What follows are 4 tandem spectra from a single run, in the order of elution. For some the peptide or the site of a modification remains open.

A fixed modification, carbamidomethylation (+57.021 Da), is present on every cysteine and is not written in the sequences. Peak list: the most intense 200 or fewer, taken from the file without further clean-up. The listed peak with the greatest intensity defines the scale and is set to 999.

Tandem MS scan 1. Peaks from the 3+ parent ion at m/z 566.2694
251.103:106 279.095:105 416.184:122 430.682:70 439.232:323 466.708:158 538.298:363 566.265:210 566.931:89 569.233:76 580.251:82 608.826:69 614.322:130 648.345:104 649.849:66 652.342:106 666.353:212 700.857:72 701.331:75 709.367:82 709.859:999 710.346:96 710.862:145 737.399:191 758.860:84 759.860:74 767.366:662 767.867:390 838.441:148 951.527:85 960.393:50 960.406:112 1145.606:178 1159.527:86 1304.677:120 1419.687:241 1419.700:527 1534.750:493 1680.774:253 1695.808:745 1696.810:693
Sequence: YDN[Deamidated]SAHGLTAQVTYR
P(correct): 99%
Alternatives: nothing close
PTMs: deamidation on N3 | Precursor error: +0.7 ppm | Cleavages seen: 11 of 14
Fragment assignments:
251.103 → a2
279.095 → b2
439.232 → y3
538.298 → y4
566.265 → prec^3
580.251 → b11^2
608.826 → y11^2
648.345 → y5-18
652.342 → y12^2
666.353 → y5
700.857 → y13-18^2
701.331 → y13-17^2
709.859 → y13^2
737.399 → y6
758.860 → y14-17^2
767.366 → y14^2
767.867 → y14^2+i
838.441 → y7
951.527 → y8
960.406 → b9
1145.606 → y10

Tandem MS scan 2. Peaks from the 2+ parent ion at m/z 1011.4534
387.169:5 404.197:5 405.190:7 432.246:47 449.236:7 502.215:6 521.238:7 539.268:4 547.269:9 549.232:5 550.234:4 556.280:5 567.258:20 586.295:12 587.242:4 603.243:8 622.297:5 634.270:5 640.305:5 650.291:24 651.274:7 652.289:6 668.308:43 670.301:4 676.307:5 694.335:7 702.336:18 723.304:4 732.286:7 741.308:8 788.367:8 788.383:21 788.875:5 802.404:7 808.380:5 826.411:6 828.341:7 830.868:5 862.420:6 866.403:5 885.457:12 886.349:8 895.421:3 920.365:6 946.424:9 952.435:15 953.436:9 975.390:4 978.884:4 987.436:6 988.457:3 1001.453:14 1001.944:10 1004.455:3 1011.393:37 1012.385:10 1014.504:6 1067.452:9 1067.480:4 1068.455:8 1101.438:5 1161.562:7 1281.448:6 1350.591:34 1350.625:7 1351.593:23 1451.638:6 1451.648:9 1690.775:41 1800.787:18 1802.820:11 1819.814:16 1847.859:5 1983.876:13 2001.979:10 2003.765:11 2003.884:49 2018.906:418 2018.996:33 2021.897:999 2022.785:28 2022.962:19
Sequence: MAEN[Deamidated]GVEEFEWLHSSAGK
P(correct): 85%
Alternatives: another sequence or form (15%)
PTMs: deamidation on N4 | Precursor error: +4.2 ppm | Cleavages seen: 10 of 17
Fragment assignments:
449.236 → y5
586.295 → y6
603.243 → b6
732.286 → b7
788.383 → y14^2
885.457 → y8
1014.504 → y9
1161.562 → y10
1690.775 → y15
1819.814 → y16
2021.897 → prec

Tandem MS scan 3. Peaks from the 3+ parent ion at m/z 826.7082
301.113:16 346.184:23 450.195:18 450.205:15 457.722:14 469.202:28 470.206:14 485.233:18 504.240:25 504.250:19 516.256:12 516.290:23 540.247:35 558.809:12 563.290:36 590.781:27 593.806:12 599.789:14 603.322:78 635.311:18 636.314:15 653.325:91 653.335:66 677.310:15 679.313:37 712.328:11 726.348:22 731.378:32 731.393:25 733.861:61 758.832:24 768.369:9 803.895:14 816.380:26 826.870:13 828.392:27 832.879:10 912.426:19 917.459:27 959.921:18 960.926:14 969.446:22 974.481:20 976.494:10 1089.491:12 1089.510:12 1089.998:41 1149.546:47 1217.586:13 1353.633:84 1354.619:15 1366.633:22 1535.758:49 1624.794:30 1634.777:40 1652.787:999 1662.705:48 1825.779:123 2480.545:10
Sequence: GGGEPAAIYFDN[Deamidated]SQTGWYLGMDK
P(correct): 80%
Alternatives: GGGEPAAIYFDNSQ[Deamidated]TGWYLGMDK (10%)
The site of the modification is ambiguous.
Fragment assignments (first sequence):
301.113 → b4
450.205 → y4
469.202 → b6
470.206 → b6+i
485.233 → y8^2
540.247 → b7
563.290 → y5
590.781 → y10-18^2
599.789 → y10^2
635.311 → b8-18
636.314 → b8-18+i
653.325 → b8
726.348 → y6
816.380 → b9
912.426 → y7
969.446 → y8
1089.491 → y19^2
1662.705 → y14
1825.779 → y15

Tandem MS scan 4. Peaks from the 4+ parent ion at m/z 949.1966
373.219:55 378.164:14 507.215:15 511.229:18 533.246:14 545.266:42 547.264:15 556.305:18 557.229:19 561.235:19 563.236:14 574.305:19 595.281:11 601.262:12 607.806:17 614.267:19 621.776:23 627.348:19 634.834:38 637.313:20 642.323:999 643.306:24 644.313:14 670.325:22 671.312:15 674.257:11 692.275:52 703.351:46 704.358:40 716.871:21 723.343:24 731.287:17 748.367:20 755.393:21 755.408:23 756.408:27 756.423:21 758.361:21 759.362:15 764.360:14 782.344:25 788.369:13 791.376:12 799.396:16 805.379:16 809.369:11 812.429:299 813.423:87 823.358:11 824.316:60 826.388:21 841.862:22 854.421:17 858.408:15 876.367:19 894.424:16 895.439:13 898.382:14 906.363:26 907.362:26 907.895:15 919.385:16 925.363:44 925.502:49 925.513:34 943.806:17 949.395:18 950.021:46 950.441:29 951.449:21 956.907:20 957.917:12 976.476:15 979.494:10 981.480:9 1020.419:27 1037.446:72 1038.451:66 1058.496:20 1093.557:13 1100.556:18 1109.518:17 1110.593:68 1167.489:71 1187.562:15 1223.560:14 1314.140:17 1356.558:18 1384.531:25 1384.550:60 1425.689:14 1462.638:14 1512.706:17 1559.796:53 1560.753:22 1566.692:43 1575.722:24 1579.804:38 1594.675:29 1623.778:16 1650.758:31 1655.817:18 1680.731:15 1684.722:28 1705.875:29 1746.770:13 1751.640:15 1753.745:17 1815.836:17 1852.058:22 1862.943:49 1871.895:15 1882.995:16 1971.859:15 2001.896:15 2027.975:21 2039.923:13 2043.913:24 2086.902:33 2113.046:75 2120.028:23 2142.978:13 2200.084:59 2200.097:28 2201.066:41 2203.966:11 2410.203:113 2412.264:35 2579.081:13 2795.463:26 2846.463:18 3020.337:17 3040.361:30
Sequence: IDEN[Deamidated]GYMTIEGCPISSYGVFQYSAGQLGLPGDPTR
P(correct): 90%
Alternatives: nothing close
PTMs: deamidation on N4 | Precursor error: +7.5 ppm | Cleavages seen: 16 of 34
Fragment assignments:
373.219 → y3
545.266 → y5
634.834 → y13^2
642.323 → y6
755.408 → y7
812.429 → y8
824.316 → b7
907.362 → b8-18
925.363 → b8
925.513 → y9
1093.557 → y11-17
1110.593 → y11
1167.489 → b10
1314.140 → y25^2
1384.531 → b12
1559.796 → y15
1566.692 → a14
1594.675 → b14
1623.778 → y30-18^2
1862.943 → y18
2113.046 → y20
2200.084 → y21
2410.203 → y23

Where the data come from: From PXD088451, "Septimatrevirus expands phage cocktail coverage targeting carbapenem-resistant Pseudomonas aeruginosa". Proteins extracted in SDT buffer at 95°C, FASP digestion with trypsin, peptides extracted with formic acid/acetonitrile into PEG-preloaded vials; nanoLC (RSLC, 2-column, 108 min) DDA on timsTOF HT. Digested with trypsin. These spectra were measured on timsTOF HT.